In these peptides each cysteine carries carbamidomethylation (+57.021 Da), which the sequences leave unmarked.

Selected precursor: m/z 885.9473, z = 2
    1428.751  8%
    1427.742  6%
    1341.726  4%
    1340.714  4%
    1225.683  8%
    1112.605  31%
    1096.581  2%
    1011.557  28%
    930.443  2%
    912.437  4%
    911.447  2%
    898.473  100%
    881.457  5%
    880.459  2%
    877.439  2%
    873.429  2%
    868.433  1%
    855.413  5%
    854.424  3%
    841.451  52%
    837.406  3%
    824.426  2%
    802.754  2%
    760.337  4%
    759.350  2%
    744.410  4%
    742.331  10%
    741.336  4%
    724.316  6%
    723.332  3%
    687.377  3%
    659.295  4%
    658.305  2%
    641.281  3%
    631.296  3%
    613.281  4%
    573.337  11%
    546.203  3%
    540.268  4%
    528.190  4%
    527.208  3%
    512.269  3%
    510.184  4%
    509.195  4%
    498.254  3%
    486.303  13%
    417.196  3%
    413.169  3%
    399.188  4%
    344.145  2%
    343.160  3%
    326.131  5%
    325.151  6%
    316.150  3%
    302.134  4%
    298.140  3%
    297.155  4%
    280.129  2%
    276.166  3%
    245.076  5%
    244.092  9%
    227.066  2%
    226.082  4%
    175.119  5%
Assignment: EN(deam)VSDLTLGPGNSPITR
How sure: 98%
Not ruled out: none found
Mods: deamidation on N2
Chemical formula: C74H123N21O29
Monoisotopic mass: 1769.8796 Da
Mass error: +0.3 ppm
Share of listed intensity explained: 76%
Backbone bonds with an ion: 13 of 16
Observed mass: 1769.880 Da
Annotated peaks:
175.119 → y1
227.066 → b2-H2O
245.076 → b2
276.166 → y2
302.134 → N(deam)VS internal
316.150 → a3
326.131 → b3-H2O
344.145 → b3
413.169 → b4-H2O
417.196 → SDLT internal
486.303 → y4
528.190 → b5-H2O
546.203 → b5
573.337 → y5
641.281 → b6-H2O
687.377 → y6
742.331 → b7-H2O
760.337 → b7
824.426 → y8-NH3
841.451 → y8
855.413 → b8-H2O
877.439 → precursor-NH3++
880.459 → y9-H2O
898.473 → y9
912.437 → b9-H2O
930.443 → b9
1011.557 → y10
1112.605 → y11
1225.683 → y12
1340.714 → y13
1341.726 → y13 isotope
1427.742 → y14
1428.751 → y14 isotope

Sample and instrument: Source organism: Homo sapiens. The protease used was trypsin. Ions fragmented via HCD.